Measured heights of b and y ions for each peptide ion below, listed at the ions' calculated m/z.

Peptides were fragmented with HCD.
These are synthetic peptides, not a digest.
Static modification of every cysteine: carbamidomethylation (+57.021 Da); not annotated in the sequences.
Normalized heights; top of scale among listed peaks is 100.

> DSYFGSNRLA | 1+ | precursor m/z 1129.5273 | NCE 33
203.066	1	b2
203.139	1	y2
359.240	6	y3
366.130	11	b3
473.283	5	y4
513.198	3	b4
560.315	2	y5
570.219	4	b5
617.337	5	y6
657.251	2	b6
764.405	4	y7
771.294	1	b7
927.396	26	b8
1014.500	100	y9
1040.480	7	b9

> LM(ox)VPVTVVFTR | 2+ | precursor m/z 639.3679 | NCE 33
175.119	2	y1
261.127	74	b2
276.167	1	y2
360.195	17	b3
423.235	2	y3
457.248	1	b4
459.774	9	y8++
509.308	3	y9++
522.303	3	y4
556.316	1	b5
621.372	3	y5
657.364	1	b6
722.420	9	y6
756.432	1	b7
821.488	4	y7
918.541	100	y8
1017.609	25	y9
1164.645	1	y10

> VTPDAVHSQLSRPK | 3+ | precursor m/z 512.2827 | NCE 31
147.113	7	y1
201.123	26	b2
244.166	6	y2
408.240	1	y7++
476.770	14	y8++
487.299	7	y4
526.304	4	y9++
561.823	21	y10++
600.383	6	y5
619.336	25	y11++
667.862	100	y12++
718.386	6	y13++
728.441	6	y6
815.473	17	y7
952.532	14	y8

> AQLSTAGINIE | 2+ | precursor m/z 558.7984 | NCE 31
148.060	100	y1
200.103	55	b2
261.145	36	y2
313.187	21	b3
375.187	11	y3
400.219	4	b4
501.267	5	b5
572.304	7	b6
629.325	21	b7
742.409	15	b8
856.452	21	b9
969.536	10	b10

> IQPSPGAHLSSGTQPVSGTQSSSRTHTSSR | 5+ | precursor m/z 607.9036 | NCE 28
175.119	2	y1
230.117	1	y6+++
242.150	41	b2
426.235	1	b4
445.552	1	y12+++
450.231	1	y4
464.559	1	y13+++
466.239	1	y8++
493.570	3	y14+++
509.755	2	y9++
553.271	12	y10++
558.943	24	y16+++
566.791	2	b12++
587.290	2	y5
617.300	8	y11++
617.315	8	b13++
651.346	1	b7
667.824	4	y12++
681.344	6	b14++
683.330	1	y20+++
688.337	2	y6
696.335	23	y13++
712.341	1	y21+++
739.851	100	y14++
789.385	15	y15++
819.401	1	y24+++
837.911	80	y16++
838.408	70	y25+++
870.759	10	y26+++
899.769	3	y27+++
901.941	3	y17++
901.955	3	b19++
952.464	1	y18++
980.975	1	y19++
1009.500	2	b21++
1024.491	3	y20++
1068.007	3	y21++
1124.549	1	y22++

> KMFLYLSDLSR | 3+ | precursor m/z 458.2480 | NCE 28
175.119	7	y1
260.143	1	b2
262.151	13	y2
289.151	7	y5++
342.183	1	b5++
345.693	4	y6++
375.235	30	y3
407.211	4	b3
442.241	1	b7++
490.262	34	y4
520.295	30	b4
577.294	100	y5
683.359	60	b5
690.378	20	y6
796.443	10	b6
853.441	1	y7
883.475	1	b7
998.502	3	b8